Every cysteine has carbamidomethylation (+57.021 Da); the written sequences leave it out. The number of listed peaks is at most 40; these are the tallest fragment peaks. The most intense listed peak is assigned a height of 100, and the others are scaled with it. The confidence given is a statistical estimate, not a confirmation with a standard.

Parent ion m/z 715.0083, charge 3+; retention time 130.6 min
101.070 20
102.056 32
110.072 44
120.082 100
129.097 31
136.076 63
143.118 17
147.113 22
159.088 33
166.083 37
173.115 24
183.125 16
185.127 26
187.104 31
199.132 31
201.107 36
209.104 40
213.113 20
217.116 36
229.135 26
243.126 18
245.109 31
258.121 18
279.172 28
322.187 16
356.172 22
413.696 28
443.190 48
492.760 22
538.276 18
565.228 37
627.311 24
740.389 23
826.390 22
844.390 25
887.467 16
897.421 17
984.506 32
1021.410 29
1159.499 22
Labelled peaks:
ion	m/z
y4	443.19
y6	627.31
y7	740.39
y8	887.47
y9	984.51
y9 2+	492.76
b2	209.10
b3	356.17
b8	844.39
b11	1159.50
b5-H2O	538.28
b8-H2O	826.39
b8-H2O 2+	413.70
b9-H2O	897.42
internal-IA	185.13
internal-AIH	322.19
E immonium	102.06
H immonium	110.07
F immonium	120.08
Interpretation: AHFSISNSAEDPFIAIHAES - high
Calculated monoisotopic mass: 2142.0018 Da
Bond coverage: 8 of 19
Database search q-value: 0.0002
Termini: one end was not made by the enzyme
Order taken from the database: A1-H2, S4-S8, A9-D11, A15-I16, H17-S20

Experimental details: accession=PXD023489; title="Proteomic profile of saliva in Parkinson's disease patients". Organism of origin: Homo sapiens. Recorded for this sample: material: saliva. The digestion used trypsin. Mass spectrometer used: Q Exactive.